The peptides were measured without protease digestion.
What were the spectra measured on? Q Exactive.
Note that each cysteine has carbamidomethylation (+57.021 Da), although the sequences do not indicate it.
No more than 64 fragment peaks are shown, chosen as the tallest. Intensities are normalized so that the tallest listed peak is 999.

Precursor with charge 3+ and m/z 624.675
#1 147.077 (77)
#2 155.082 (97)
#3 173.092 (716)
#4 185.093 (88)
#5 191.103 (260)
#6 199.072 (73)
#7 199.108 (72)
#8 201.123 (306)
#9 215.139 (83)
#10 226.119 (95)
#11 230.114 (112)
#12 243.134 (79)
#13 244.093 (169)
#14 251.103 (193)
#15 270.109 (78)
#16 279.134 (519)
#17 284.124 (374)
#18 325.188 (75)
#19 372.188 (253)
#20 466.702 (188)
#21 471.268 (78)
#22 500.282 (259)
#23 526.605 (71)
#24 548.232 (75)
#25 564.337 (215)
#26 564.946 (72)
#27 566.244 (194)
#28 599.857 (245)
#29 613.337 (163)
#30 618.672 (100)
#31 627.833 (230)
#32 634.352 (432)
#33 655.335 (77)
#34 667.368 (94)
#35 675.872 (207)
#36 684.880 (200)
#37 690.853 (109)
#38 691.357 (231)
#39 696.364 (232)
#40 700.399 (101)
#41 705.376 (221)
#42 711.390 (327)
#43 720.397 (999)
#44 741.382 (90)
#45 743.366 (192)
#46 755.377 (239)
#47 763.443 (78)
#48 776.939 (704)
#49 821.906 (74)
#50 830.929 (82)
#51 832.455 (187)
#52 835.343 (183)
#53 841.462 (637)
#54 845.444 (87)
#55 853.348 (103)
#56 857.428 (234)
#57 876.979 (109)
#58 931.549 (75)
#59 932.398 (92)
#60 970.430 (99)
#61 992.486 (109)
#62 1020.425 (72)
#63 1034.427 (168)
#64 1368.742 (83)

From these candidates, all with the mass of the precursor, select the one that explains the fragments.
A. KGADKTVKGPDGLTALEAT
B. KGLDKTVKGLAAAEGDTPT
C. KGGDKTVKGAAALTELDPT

Answer: A
The number of matched b and y ions is 11 for A, 1 for B and 1 for C.

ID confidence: 99%
Peak assignments: [(155.082, "GP internal"), (173.092, "y2-H2O"), (191.103, "y2"), (201.123, "TV internal"), (215.139, "LT internal"), (243.134, "LE internal"), (244.093, "GAD internal"), (270.109, "GPD internal"), (372.188, "b4"), (500.282, "b5"), (618.672, "parent-H2O+++"), (627.833, "y13-NH3++"), (634.352, "b13++"), (675.872, "b14-H2O++"), (684.880, "b14++"), (700.399, "b7"), (711.390, "b15-H2O++"), (720.397, "b15++"), (776.939, "b16++"), (832.455, "b17-H2O++"), (841.462, "b17++"), (876.979, "b18++"), (1368.742, "b14")]